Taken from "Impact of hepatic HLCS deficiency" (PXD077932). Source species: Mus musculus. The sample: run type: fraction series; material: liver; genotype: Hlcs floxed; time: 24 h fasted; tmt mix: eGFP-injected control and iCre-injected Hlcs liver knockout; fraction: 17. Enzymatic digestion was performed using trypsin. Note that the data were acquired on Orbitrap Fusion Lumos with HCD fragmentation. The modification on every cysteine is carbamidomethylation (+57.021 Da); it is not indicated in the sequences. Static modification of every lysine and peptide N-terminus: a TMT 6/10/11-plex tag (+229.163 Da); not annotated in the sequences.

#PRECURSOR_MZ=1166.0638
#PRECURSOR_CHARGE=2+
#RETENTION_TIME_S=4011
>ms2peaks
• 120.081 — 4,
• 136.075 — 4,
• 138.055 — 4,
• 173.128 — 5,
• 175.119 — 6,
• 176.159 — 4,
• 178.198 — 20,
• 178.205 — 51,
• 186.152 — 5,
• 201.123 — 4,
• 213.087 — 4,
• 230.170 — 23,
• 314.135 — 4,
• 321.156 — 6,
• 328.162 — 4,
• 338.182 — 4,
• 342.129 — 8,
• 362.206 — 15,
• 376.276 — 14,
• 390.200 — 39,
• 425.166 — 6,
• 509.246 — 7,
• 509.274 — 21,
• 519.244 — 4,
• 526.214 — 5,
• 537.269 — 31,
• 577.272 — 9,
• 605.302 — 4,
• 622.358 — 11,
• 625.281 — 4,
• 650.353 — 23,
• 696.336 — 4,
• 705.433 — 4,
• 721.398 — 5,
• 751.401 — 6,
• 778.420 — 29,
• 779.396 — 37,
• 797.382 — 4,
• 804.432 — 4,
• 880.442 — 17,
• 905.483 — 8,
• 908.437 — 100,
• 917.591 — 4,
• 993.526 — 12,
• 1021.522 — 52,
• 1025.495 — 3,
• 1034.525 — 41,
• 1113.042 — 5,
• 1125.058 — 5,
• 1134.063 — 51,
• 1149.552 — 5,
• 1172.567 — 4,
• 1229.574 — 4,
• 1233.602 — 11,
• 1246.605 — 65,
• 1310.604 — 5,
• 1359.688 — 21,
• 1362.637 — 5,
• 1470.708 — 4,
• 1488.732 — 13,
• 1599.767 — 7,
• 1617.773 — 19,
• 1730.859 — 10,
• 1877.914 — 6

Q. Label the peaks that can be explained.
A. 175.12 is y(1)+ | 338.18 is y(2)+ | 509.25 is y(4)+ | 721.40 is y(6)+ | 1310.60 is y(11)+ | 390.20 is b(1)+ | 537.27 is b(2)+ | 650.35 is b(3)+ | 779.40 is b(4)+ | 908.44 is b(5)+ | 1021.52 is b(6)+ | 1233.60 is b(8)+ | 1362.64 is b(9)+ | 321.16 is y(2)-NH3+ | 605.30 is y(5)-NH3+ | 804.43 is y(7)-CH4SO+ | 905.48 is y(8)-CH4SO+ | 1034.53 is y(9)-CH4SO+ | 1149.55 is y(10)-CH4SO+ | 1246.61 is y(11)-CH4SO+ | 1359.69 is y(12)-CH4SO+ | 1488.73 is y(13)-CH4SO+ | 1617.77 is y(14)-CH4SO+ | 1730.86 is y(15)-CH4SO+ | 1877.91 is y(16)-CH4SO+ | 362.21 is a(1)+ | 509.27 is a(2)+ | 622.36 is a(3)+ | 751.40 is a(4)+ | 880.44 is a(5)+ | 993.53 is a(6)+ | 1134.06 is parent-CH4SO++ | 213.09 is PD internal | 342.13 is PDE internal | 519.24 is FIEE internal | 120.08 is imm. F | 136.08 is imm. Y | 230.17 is whole tag

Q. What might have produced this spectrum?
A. CFIEEIPDETM(+15.99)VIGNYR
ID confidence: high, 99%

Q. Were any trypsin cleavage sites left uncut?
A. No missed cleavages.

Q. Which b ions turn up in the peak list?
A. b1, b2, b3, b4, b5, b6, b8 and b9.